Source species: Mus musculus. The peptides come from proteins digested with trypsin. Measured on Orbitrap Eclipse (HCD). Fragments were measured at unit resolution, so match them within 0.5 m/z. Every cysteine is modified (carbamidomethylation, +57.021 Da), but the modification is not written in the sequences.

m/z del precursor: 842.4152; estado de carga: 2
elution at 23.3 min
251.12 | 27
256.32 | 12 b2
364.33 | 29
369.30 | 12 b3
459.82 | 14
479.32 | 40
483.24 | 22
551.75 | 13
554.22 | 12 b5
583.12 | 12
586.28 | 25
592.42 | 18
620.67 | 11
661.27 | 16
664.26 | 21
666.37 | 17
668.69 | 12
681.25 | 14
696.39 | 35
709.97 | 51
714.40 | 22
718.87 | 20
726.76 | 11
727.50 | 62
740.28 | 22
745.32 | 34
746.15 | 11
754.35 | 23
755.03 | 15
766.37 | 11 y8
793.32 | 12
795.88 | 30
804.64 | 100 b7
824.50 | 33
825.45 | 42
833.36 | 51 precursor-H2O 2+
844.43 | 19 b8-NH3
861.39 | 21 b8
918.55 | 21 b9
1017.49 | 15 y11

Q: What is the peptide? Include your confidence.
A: RVLGQLHGGPSSCSATG (secure)

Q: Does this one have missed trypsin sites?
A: Missed sites: 1, after R1.

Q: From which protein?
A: Lysyl endopeptidase (Q7M135, Lysobacter enzymogenes), residues 204 to 220 (not unique: other genes encoding it, 1).

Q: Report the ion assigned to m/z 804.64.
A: m/z 804.64 is labelled b7, which refers to the first 7 residues (RVLGQLH), charge 1+.